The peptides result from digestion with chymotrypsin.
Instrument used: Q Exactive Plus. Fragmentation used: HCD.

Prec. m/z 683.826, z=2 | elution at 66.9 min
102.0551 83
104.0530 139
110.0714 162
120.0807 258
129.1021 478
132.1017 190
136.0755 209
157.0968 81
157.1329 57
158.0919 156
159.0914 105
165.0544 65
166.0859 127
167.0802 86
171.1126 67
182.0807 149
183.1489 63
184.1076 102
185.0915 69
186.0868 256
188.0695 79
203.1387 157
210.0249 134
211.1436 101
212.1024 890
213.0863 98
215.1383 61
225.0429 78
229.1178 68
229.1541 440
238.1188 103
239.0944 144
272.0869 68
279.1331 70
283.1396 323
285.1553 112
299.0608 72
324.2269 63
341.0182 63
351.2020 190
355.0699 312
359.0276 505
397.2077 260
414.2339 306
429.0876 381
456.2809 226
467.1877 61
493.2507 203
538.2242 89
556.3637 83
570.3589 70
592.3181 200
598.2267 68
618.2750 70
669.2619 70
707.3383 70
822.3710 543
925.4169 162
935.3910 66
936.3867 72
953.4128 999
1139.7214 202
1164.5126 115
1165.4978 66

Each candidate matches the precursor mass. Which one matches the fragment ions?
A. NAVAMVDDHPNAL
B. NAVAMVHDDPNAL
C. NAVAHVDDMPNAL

Option C, NAVAHVDDMPNAL.

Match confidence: very high, 99%
Peak assignments: 104.0530 [M immonium], 110.0714 [H immonium], 132.1017 [y1], 158.0919 [a2], 186.0868 [b2], 203.1387 [y2], 283.1396 [int(PNA)], 285.1553 [b3], 397.2077 [y4-NH3], 414.2339 [y4], 467.1877 [int(HVDD)], 493.2507 [b5], 592.3181 [b6], 618.2750 [b12++], 822.3710 [b8], 925.4169 [a9], 936.3867 [b9-NH3], 953.4128 [b9], 1164.5126 [b11]